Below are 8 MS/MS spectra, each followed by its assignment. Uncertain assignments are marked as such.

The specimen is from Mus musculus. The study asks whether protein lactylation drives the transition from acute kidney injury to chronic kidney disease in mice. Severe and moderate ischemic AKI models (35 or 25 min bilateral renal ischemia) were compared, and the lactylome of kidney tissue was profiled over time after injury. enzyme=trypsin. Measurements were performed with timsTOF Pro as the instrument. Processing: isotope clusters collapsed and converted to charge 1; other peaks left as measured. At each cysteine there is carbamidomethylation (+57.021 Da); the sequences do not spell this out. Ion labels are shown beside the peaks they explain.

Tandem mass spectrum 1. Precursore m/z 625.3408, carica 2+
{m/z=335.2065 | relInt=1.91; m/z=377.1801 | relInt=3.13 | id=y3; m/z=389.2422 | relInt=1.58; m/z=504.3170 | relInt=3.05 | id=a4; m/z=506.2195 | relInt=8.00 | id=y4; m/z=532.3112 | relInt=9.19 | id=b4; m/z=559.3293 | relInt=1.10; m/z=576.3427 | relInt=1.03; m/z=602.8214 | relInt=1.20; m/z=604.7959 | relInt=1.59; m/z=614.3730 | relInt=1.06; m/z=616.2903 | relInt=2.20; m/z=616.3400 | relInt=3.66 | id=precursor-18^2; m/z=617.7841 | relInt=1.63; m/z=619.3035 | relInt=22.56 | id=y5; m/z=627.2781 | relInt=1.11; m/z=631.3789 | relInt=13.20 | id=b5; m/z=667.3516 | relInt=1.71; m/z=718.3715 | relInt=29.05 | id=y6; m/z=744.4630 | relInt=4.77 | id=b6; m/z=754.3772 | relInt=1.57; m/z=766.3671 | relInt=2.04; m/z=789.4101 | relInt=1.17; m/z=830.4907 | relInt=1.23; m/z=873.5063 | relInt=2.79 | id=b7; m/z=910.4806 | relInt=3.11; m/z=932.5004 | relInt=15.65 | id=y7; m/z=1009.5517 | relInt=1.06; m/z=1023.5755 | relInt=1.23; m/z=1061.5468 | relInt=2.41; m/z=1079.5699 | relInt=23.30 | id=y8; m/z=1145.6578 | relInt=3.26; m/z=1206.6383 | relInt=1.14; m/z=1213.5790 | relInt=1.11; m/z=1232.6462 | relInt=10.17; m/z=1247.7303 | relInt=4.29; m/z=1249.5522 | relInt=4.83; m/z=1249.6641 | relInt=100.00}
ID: GLFK[hydroxyisobutyryl]VLEDSR (good, 90%)
Matched intensity: 47%
Protein match: Coiled-coil domain-containing protein 134 (Ccdc134, Q8C7V8)

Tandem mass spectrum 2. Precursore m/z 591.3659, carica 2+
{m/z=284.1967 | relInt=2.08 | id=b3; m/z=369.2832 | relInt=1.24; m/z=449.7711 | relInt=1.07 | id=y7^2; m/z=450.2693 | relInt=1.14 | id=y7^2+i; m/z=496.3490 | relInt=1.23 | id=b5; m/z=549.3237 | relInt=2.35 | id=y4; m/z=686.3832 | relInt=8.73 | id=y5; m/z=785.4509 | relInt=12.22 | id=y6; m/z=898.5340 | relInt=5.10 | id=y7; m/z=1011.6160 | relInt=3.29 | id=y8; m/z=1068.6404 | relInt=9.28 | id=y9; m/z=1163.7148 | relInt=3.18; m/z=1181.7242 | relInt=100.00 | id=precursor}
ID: IGLIVHK[hydroxyisobutyryl]TSK (good, 85%)
Matched intensity: 97%
Protein match: 4-hydroxy-2-oxoglutarate aldolase, mitochondrial (Hoga1, Q9DCU9)

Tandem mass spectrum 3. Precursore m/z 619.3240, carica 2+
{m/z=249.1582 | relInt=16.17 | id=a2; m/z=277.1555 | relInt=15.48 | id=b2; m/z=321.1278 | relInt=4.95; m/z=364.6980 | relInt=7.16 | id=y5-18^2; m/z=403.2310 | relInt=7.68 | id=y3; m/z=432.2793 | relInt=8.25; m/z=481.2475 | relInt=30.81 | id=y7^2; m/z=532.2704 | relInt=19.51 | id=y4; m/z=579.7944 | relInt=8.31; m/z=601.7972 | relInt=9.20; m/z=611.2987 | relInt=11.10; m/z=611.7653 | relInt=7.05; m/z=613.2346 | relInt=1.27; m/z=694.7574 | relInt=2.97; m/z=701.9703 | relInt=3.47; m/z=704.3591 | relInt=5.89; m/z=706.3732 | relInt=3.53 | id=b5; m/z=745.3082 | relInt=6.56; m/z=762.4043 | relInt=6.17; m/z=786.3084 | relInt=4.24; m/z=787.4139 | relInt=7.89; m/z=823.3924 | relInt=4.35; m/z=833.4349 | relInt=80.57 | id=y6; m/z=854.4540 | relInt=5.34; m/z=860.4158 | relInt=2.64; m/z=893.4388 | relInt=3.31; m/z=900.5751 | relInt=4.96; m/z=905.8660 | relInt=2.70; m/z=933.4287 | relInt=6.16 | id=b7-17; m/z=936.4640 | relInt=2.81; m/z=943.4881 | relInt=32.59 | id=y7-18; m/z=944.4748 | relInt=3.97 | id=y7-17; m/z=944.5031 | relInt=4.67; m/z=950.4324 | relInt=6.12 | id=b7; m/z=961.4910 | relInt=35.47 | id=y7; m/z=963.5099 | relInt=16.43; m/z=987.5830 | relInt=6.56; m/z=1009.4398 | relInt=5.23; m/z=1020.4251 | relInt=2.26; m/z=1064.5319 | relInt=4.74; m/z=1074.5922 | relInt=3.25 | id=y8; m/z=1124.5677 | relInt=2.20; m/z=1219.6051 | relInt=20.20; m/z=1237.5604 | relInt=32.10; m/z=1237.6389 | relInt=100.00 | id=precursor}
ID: YLQSK[hydroxyisobutyryl]EDLR (good, 90%)
Matched intensity: 64%
Protein match: Nesprin-2 (Syne2, Q6ZWQ0)

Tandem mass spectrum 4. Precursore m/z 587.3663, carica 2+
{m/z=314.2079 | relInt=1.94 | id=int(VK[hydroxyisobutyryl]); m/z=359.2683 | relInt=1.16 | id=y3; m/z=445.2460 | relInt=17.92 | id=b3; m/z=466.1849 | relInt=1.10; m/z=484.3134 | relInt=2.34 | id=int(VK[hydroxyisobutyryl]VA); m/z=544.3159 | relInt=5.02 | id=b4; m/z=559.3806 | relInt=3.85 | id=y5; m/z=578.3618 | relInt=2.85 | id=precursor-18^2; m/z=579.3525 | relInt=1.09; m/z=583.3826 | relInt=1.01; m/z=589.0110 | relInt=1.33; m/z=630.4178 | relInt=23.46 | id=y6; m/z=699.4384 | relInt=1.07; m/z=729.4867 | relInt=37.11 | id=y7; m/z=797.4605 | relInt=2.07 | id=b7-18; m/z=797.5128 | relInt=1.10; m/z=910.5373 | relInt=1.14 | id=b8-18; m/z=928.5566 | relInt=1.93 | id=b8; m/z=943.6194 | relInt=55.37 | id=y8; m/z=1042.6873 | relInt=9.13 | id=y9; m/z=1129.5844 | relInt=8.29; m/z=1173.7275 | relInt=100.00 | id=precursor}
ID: MVK[hydroxyisobutyryl]VASLLVK (good, 90%)
Matched intensity: 95%
Protein match: Hypoxanthine-guanine phosphoribosyltransferase (Hprt1, P00493)

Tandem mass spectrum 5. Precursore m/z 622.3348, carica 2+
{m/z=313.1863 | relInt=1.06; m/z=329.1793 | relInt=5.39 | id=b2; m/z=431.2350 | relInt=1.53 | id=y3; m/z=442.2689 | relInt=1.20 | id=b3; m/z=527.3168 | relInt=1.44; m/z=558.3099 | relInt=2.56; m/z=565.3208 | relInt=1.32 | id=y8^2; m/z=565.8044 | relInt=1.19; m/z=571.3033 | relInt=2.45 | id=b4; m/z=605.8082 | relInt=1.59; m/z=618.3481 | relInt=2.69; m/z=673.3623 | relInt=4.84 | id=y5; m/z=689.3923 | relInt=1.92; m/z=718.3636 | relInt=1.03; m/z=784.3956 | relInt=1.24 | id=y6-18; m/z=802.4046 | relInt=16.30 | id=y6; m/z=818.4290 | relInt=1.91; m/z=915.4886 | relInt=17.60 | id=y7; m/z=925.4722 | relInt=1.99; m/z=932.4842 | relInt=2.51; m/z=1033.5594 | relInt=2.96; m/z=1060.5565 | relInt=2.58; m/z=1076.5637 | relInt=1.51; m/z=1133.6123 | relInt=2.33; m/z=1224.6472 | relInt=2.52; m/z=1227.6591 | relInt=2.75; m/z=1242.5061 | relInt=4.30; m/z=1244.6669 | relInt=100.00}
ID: NK[hydroxyisobutyryl]IEELQQR (good, 90%)
Matched intensity: 27%
Protein match: GRIP1-associated protein 1 (Gripap1, Q8VD04)

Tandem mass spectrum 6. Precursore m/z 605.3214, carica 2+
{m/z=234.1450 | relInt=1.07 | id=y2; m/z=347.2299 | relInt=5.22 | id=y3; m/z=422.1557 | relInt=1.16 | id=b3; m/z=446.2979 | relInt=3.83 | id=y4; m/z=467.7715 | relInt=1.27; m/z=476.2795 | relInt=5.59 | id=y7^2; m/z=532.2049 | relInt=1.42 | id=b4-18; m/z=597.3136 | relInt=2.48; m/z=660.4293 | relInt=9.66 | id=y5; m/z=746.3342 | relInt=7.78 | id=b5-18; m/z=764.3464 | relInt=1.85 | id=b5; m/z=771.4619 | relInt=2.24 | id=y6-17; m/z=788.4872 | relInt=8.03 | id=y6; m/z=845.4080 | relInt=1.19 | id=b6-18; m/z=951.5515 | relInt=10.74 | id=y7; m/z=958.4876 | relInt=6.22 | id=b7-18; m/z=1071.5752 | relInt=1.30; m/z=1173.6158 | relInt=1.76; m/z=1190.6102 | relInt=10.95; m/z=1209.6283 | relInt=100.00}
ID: EEYQK[hydroxyisobutyryl]VLSK (good, 90%)
Matched intensity: 36%
Protein match: Mitochondrial peptide methionine sulfoxide reductase (Msra, Q9D6Y7)

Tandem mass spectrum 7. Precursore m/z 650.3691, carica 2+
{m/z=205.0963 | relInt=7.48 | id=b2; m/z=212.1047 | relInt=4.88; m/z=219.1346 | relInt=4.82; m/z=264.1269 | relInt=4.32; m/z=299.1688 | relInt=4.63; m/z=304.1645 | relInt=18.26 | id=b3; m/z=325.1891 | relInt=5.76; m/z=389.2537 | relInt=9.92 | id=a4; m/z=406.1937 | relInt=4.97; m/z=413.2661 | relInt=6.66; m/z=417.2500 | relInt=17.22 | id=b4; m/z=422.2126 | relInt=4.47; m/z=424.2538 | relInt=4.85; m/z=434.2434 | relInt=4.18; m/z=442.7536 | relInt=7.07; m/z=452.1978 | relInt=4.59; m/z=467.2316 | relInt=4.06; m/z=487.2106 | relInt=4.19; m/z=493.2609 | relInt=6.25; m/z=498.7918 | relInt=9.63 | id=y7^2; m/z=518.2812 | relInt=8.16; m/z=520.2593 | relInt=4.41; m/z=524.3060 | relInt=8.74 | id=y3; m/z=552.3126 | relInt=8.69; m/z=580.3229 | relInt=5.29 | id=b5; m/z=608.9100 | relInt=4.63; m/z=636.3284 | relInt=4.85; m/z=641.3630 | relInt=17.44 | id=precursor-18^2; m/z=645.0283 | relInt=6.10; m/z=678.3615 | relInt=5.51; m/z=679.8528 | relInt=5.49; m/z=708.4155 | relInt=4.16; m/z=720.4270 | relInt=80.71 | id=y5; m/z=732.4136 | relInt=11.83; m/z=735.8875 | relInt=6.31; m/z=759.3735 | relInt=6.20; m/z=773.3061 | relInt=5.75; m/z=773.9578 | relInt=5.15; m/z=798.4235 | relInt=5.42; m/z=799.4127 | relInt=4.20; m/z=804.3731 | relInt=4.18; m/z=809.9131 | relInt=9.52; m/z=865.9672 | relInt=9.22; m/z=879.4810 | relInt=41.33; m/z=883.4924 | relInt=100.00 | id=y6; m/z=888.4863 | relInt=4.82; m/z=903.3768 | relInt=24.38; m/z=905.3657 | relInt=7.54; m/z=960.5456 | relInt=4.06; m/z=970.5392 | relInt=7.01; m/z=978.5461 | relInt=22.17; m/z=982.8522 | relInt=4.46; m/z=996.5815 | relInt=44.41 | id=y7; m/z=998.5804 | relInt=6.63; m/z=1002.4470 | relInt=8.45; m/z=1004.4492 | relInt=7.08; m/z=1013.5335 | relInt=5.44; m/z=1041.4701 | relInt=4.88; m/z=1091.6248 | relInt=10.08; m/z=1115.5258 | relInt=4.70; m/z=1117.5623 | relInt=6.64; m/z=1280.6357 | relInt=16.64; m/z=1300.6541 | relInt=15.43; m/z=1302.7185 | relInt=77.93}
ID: GFVLYPVK[hydroxyisobutyryl]YK (fair, 80%); GFVLYPVKYK[hydroxyisobutyryl] (speculative, 10%)
Protein match: DNA-directed RNA polymerase II subunit RPB7 (Polr2g, P62488)

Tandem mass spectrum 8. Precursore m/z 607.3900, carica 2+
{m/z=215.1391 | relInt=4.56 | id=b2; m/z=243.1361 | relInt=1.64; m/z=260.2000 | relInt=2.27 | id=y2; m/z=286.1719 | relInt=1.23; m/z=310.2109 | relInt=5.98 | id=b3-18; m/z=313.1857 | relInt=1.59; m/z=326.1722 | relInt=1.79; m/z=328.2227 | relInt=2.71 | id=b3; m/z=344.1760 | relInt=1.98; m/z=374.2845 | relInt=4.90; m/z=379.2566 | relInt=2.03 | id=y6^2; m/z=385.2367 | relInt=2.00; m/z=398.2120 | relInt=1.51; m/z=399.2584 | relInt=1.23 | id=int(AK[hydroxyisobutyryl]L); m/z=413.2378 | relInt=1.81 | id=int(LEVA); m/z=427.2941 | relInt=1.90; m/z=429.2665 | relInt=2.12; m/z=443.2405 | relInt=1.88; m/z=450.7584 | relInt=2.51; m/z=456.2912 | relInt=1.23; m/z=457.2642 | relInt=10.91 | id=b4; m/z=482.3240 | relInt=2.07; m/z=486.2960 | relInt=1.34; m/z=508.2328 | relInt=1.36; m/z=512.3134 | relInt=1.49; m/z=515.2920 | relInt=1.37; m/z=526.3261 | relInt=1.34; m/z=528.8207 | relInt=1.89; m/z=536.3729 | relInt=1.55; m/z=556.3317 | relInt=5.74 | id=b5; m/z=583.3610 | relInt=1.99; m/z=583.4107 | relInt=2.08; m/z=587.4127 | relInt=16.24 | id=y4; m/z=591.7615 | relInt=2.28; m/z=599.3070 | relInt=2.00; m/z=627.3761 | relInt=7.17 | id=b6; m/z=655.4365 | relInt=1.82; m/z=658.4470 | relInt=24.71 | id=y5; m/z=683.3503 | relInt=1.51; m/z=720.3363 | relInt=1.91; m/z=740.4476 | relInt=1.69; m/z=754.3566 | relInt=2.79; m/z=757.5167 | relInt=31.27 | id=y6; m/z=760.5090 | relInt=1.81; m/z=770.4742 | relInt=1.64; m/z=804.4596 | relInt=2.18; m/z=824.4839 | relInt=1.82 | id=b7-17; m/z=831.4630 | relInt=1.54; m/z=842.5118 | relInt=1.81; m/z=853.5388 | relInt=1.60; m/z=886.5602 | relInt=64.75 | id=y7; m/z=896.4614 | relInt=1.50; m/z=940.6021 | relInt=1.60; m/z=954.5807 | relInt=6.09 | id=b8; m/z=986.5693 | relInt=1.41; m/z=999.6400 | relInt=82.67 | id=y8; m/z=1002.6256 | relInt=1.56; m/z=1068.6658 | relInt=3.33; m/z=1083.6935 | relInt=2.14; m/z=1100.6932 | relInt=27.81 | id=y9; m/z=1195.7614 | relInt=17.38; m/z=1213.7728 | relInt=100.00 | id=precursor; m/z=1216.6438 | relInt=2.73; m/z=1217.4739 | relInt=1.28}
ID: ITLEVAK[hydroxyisobutyryl]LIK (good, 90%)
Matched intensity: 80%
Protein match: V-type proton ATPase catalytic subunit A (Atp6v1a, P50516)